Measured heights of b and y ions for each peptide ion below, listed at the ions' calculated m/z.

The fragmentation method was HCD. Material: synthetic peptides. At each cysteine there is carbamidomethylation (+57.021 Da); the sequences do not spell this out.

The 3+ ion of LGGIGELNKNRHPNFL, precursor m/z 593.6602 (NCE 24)
132.102 32 <y(1)>
171.113 168 <b(2)>
228.134 150 <b(3)>
279.170 32 <y(2)>
341.218 53 <b(4)>
490.266 74 <y(4)>
626.849 49 <y(10)^2+>
645.357 91 <b(12)^2+>
691.370 48 <y(11)^2+>
693.884 14 <b(13)^2+>
719.881 771 <y(12)^2+>
750.905 59 <b(14)^2+>
776.423 59 <y(13)^2+>
804.934 501 <y(14)^2+>
824.439 52 <b(15)^2+>
833.445 999 <y(15)^2+>

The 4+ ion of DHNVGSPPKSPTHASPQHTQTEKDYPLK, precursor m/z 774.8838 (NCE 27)
147.113 91 <y(1)>
253.093 884 <b(2)>
357.250 109 <y(3)>
367.136 389 <b(3)>
402.685 59 <b(8)^2+>
466.204 516 <b(4)>
510.249 65 <b(10)^2+>
520.313 375 <y(4)>
523.226 75 <b(5)>
610.258 126 <b(6)>
611.819 144 <y(10)^2+>
659.317 76 <b(19)^3+>
680.349 57 <y(11)^2+>
693.348 211 <y(18)^3+>
713.347 62 <b(14)^2+>
722.359 139 <y(19)^3+>
756.863 77 <b(15)^2+>
792.904 157 <y(13)^2+>
829.759 634 <y(22)^3+>
836.420 70 <y(14)^2+>
858.770 76 <y(23)^3+>
859.741 265 <b(24)^3+>
869.419 85 <b(17)^2+>
877.777 999 <y(24)^3+>
910.800 419 <y(25)^3+>
937.948 63 <b(18)^2+>
940.469 120 <y(16)^2+>
948.814 648 <y(26)^3+>
1039.519 165 <y(18)^2+>
1195.609 66 <y(21)^2+>

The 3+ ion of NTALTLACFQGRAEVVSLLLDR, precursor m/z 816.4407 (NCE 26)
175.119 50 <y(1)>
216.098 243 <b(2)>
287.135 140 <b(3)>
400.219 52 <b(4)>
664.388 39 <y(12)^2+>
685.388 145 <b(7)>
716.430 36 <y(6)>
801.952 47 <y(14)^2+>
881.967 265 <y(15)^2+>
917.486 634 <y(16)^2+>
974.028 486 <y(17)^2+>
1024.552 999 <y(18)^2+>
1081.094 413 <y(19)^2+>
1116.612 447 <y(20)^2+>

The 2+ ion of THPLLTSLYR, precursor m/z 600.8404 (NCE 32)
175.119 25 <y(1)>
239.114 539 <b(2)>
336.167 12 <b(3)>
338.182 8 <y(2)>
449.251 5 <b(4)>
451.266 5 <y(3)>
481.787 55 <y(8)^2+>
538.298 15 <y(4)>
550.317 18 <y(9)^2+>
639.346 44 <y(5)>
752.430 84 <y(6)>
865.514 53 <y(7)>
962.567 999 <y(8)>

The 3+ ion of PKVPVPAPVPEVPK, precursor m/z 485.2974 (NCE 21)
226.155 29 <b(2)>
244.166 43 <y(2)>
261.176 46 <b(5)^2+>
285.168 83 <y(5)^2+>
309.702 116 <b(6)^2+>
325.223 34 <b(3)>
343.234 8 <y(3)>
345.221 769 <b(7)^2+>
383.229 898 <y(7)^2+>
393.747 203 <b(8)^2+>
418.747 6 <y(8)^2+>
422.276 33 <b(4)>
443.281 225 <b(9)^2+>
467.274 443 <y(9)^2+>
521.345 291 <b(5)>
556.329 5 <b(11)^2+>
565.334 4 <y(11)^2+>
569.329 595 <y(5)>
605.863 14 <b(12)^2+>
614.869 17 <y(12)^2+>
618.397 13 <b(6)>
668.398 63 <y(6)>
689.434 429 <b(7)>
765.451 999 <y(7)>
836.488 89 <y(8)>
885.556 35 <b(9)>
933.540 88 <y(9)>

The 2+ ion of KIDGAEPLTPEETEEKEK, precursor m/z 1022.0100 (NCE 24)
276.155 127 <y(2)>
357.213 452 <b(3)>
404.250 145 <y(3)>
485.272 147 <b(5)>
614.314 999 <b(6)>
763.383 108 <y(6)>
824.451 209 <b(8)>
843.907 137 <y(15)^2+>
901.421 213 <y(16)^2+>
925.499 390 <b(9)>
948.957 512 <b(17)^2+>
957.963 170 <y(17)^2+>
1118.521 694 <y(9)>
1219.569 171 <y(10)>
1280.637 136 <b(12)>
1429.706 938 <y(12)>
1558.748 169 <y(13)>
1686.807 328 <y(15)>

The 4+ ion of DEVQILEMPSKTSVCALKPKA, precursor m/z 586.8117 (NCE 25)
218.150 10 <y(2)>
245.077 174 <b(2)>
315.203 10 <y(3)>
344.145 46 <b(3)>
394.228 8 <y(7)^2+>
462.931 21 <y(13)^3+>
472.204 29 <b(4)>
506.611 36 <y(14)^3+>
549.625 27 <y(15)^3+>
585.288 14 <b(5)>
587.320 999 <y(16)^3+>
625.014 129 <y(17)^3+>
645.366 10 <y(12)^2+>
667.701 111 <y(18)^3+>
693.892 98 <y(13)^2+>
700.723 94 <y(19)^3+>
759.413 50 <y(14)^2+>
787.449 25 <y(7)>
823.934 52 <y(15)^2+>
880.476 46 <y(16)^2+>
937.018 24 <y(17)^2+>

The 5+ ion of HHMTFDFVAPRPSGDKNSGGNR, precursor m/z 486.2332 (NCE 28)
175.119 110 <y(1)>
254.110 90 <b(4)^2+>
275.125 257 <b(2)>
366.691 63 <y(7)^2+>
385.158 331 <b(6)^2+>
403.205 169 <y(4)>
406.166 101 <b(3)>
447.892 382 <y(13)^3+>
458.692 40 <b(7)^2+>
471.571 999 <y(14)^3+>
490.237 270 <y(5)>
504.594 655 <y(15)^3+>
507.213 215 <b(4)>
553.617 310 <y(16)^3+>
591.959 319 <y(17)^3+>
604.280 255 <y(6)>
671.335 370 <y(13)^2+>
706.853 360 <y(14)^2+>
756.387 219 <y(15)^2+>
769.309 246 <b(6)>
916.377 139 <b(7)>

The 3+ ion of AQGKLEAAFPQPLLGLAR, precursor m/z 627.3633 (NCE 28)
175.119 23 <y(1)>
200.103 29 <b(2)>
246.156 8 <y(2)>
314.177 9 <b(6)^2+>
349.695 12 <b(7)^2+>
370.245 204 <y(7)^2+>
385.214 61 <b(8)^2+>
385.219 61 <b(4)>
416.262 91 <y(4)>
458.748 45 <b(9)^2+>
482.801 468 <y(9)^2+>
498.303 26 <b(5)>
507.274 24 <b(10)^2+>
529.346 105 <y(5)>
556.335 82 <y(10)^2+>
571.304 32 <b(11)^2+>
619.830 12 <b(12)^2+>
627.346 199 <b(6)>
642.430 36 <y(6)>
698.383 47 <b(7)>
739.482 999 <y(7)>
769.420 251 <b(8)>
840.993 12 <y(16)^2+>
867.541 69 <y(8)>
916.489 460 <b(9)>
964.594 232 <y(9)>
1141.600 38 <b(11)>

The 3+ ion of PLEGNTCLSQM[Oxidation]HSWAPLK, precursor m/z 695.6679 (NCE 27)
147.113 161 <y(1)>
211.144 388 <b(2)>
340.187 171 <b(3)>
357.250 362 <y(3)>
397.208 61 <b(4)>
419.732 19 <y(7)^2+>
428.287 111 <y(4)>
493.250 17 <y(8)^2+>
511.251 20 <b(5)>
557.279 22 <y(9)^2+>
600.795 27 <y(10)^2+>
614.366 26 <y(5)>
701.398 113 <y(6)>
736.319 60 <b(13)^2+>
737.352 79 <y(12)^2+>
787.876 143 <y(13)^2+>
838.457 72 <y(7)>
844.898 98 <y(14)^2+>
864.877 206 <b(15)^2+>
873.409 477 <y(15)^2+>
885.413 22 <b(8)>
937.930 999 <y(16)^2+>
969.945 87 <b(17)^2+>
985.492 122 <y(8)>
994.472 318 <y(17)^2+>
1113.551 24 <y(9)>
1200.583 92 <y(10)>
1313.667 30 <y(11)>

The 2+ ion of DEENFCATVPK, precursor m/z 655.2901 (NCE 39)
147.113 479 <y(1)>
244.166 999 <y(2)>
245.077 363 <b(2)>
343.234 95 <y(3)>
374.119 87 <b(3)>
444.282 32 <y(4)>
488.162 37 <b(4)>
515.319 64 <y(5)>
635.231 41 <b(5)>
675.349 88 <y(6)>
822.418 38 <y(7)>
936.461 38 <y(8)>

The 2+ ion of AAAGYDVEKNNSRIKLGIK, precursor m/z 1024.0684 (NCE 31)
136.074 850 <immonium Y>
143.081 993 <b(2)>
147.113 809 <y(1)>
214.119 543 <b(3)>
260.197 237 <y(2)>
271.140 871 <b(4)>
317.218 999 <y(3)>
430.302 934 <y(4)>
434.203 167 <b(5)>
549.230 539 <b(6)>
558.397 296 <y(5)>
648.299 180 <b(7)>
671.481 184 <y(6)>
700.423 193 <y(12)^2+>
749.957 293 <y(13)^2+>
809.421 238 <b(15)^2+>
865.963 286 <b(16)^2+>
894.474 353 <b(17)^2+>
917.513 292 <y(16)^2+>
951.016 259 <b(18)^2+>
1028.657 374 <y(9)>